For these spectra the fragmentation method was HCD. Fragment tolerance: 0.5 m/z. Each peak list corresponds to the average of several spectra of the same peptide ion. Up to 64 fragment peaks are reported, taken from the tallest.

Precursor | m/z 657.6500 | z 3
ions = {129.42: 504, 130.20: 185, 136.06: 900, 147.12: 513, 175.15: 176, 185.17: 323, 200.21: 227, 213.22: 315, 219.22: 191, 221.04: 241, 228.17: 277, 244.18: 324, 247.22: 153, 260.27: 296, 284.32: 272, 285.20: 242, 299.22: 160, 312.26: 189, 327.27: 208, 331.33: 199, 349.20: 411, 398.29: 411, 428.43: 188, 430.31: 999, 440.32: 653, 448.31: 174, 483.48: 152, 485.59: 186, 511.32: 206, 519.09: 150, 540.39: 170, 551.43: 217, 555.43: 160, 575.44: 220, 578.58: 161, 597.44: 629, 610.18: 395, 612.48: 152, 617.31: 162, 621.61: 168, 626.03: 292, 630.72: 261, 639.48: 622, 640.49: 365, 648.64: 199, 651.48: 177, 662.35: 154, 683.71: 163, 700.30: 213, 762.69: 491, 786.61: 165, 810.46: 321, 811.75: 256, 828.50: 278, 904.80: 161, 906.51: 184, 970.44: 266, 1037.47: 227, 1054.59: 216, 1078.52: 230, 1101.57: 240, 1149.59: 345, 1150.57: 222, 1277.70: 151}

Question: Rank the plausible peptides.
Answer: YGQVFVQASYSADDHRK (confidence 0.99)

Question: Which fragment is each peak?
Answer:
* 430.31 = b4-H2O
* 136.06 = Imm-Y
* 440.32 = y3
* 639.48 = y11²⁺
* 147.12 = y1
* 762.69 = y13²⁺
* 349.20 = b3
* 1149.59 = y10
* 810.46 = y7-H2O
* 828.50 = y7
* 221.04 = b2
* 1078.52 = y9
* 1150.57 = y10 isotope
* 575.44 = y10²⁺
* 331.33 = y8³⁺ or b3-H2O
* 651.48 = b12²⁺
* 448.31 = b4
* 904.80 = y16²⁺
* 555.43 = y4
* 1277.70 = y11

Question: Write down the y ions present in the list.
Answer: y1, y3, y4, y7, y9, y10, y11, y13 and y16.

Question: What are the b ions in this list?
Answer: b2, b3, b4 and b12.

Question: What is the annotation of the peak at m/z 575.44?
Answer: m/z 575.44 represents y10²⁺, namely the last 10 residues (ASYSADDHRK), charge 2+.